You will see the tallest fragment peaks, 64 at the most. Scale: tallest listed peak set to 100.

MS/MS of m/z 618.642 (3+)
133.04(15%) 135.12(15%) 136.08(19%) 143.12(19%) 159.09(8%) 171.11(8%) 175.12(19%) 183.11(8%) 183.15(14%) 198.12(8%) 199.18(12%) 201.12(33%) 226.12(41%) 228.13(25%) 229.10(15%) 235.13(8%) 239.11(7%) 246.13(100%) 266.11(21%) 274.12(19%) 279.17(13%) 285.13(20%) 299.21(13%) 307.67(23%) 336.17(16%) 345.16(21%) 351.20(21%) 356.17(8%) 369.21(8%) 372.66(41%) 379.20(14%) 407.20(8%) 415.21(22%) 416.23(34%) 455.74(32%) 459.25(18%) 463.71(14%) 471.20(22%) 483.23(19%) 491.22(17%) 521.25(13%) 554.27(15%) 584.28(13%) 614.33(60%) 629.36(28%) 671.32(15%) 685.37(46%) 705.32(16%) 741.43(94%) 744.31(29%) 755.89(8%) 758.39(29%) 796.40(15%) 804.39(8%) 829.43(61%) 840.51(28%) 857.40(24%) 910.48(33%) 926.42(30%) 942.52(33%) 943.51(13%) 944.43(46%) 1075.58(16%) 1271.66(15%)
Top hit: C(cam)LAFHDISPQAPTHFL
Confidence in the match: confident
Share of listed intensity explained: 54%; Residues whose order the peaks leave open: C1-L2, F4-D6, P12-T13, F15-L16
Peak identities: 246.13 = a2 | 614.33 = y5 | 685.37 = y6 | 944.43 = b8 | 372.66 = b6++ | 226.12 = PQ internal | 416.23 = y3 | 910.48 = y8 | 201.12 = IS internal | 455.74 = y8++ | 926.42 = b8-H2O | 744.31 = b6 | 857.40 = b7 | 307.67 = y5++ | 471.20 = AFHD internal | 345.16 = b3 | 285.13 = FH internal | 274.12 = b2 | 483.23 = PTHF internal | 336.17 = PTH internal | 796.40 = y7-NH3 | 133.04 = a1 | 463.71 = b8-H2O++ | 521.25 = b9++ | 279.17 = y2 | 407.20 = APTH internal | 183.11 = IS-H2O internal | 356.17 = AFH internal | 198.12 = PQ-CO internal | 239.11 = TH internal

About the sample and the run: Source organism: Homo sapiens. Sample conditions: strain: HCA2-hTert; material: primary fibroblasts; genotype: ATG7 knockout; treatment: heavy SILAC labeling (13C6 Arg, 13C6 Lys); time: 6 days of labeling; medium: SILAC MEM with 15% dialyzed FBS; setting: confluent quiescent culture. Frag. method: HCD.